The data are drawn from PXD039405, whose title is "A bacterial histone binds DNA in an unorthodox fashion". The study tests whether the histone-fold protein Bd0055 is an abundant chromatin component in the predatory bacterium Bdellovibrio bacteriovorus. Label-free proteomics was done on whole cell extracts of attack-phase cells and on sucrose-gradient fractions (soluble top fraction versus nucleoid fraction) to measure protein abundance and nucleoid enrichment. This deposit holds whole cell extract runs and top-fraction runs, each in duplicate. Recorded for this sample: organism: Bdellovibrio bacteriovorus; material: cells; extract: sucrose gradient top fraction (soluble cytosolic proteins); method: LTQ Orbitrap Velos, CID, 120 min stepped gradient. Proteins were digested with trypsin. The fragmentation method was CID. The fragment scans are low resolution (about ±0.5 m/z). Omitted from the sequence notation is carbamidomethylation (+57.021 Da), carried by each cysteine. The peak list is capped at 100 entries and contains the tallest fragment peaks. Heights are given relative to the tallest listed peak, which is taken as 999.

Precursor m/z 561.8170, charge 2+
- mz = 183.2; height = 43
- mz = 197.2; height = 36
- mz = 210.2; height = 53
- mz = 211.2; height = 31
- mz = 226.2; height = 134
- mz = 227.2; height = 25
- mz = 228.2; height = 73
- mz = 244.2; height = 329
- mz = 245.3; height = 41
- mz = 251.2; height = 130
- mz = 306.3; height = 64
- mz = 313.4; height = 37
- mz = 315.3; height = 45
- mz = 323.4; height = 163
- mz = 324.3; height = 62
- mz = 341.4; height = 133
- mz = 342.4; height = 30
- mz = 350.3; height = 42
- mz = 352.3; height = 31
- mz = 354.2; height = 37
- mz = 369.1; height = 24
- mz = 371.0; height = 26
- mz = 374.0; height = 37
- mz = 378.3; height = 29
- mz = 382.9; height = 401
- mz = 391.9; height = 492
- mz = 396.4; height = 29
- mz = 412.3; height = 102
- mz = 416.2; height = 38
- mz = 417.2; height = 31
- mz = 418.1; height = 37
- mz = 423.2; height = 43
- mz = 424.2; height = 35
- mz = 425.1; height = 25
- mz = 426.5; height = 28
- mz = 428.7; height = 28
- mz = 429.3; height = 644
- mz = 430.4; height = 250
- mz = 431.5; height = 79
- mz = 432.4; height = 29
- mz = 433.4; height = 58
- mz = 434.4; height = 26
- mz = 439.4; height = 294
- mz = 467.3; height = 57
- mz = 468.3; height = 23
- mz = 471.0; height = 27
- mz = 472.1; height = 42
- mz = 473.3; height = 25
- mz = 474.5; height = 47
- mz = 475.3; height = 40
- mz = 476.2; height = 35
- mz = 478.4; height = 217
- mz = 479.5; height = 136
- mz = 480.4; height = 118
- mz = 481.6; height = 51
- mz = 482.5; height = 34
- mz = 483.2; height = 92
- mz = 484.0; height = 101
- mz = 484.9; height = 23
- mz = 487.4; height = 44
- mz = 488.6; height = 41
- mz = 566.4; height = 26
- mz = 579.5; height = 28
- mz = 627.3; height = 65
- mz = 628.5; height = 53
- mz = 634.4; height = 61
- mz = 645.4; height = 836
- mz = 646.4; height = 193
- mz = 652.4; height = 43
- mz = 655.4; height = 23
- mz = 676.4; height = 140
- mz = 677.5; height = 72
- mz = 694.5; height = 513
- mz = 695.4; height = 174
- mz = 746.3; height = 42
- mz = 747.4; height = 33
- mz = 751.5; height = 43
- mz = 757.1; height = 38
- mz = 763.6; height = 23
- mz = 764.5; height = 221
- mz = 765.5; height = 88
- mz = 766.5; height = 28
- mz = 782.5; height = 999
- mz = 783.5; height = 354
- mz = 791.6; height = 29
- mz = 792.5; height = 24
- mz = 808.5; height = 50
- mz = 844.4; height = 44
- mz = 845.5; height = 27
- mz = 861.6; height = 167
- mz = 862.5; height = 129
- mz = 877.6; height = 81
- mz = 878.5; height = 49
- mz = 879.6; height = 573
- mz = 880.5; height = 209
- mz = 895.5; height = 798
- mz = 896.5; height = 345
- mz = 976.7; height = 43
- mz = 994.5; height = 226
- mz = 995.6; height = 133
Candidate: KVIHTDNAPK
Match confidence: 0.99
Monoisotopic mass: 1121.6193 Da
Precursor mass error: +0.1 ppm
Explained intensity: 73%
Cleavages seen: 8 of 9
Order taken from the database: P9-K10
Peaks accounted for: 210.2: b2-H2O, 226.2: y2-H2O, 228.2: b2, 244.2: y2, 313.4: a3, 315.3: y3, 323.4: b3-H2O, 341.4: b3, 391.9: y7++, 412.3: y4-NH3, 429.3: y4, 430.4: y4 iso1, 439.4: y8-H2O++, 478.4: b4, 579.5: b5, 627.3: y6-H2O, 645.4: y6, 646.4: y6 iso1, 676.4: b6-H2O, 694.5: b6, 695.4: b6 iso1, 764.5: y7-H2O, 765.5: y7-H2O iso1, 782.5: y7, 783.5: y7 iso1, 808.5: b7, 861.6: b8-H2O, 877.6: y8-H2O, 879.6: b8, 880.5: b8 iso1, 895.5: y8, 896.5: y8 iso1, 994.5: y9, 995.6: y9 iso1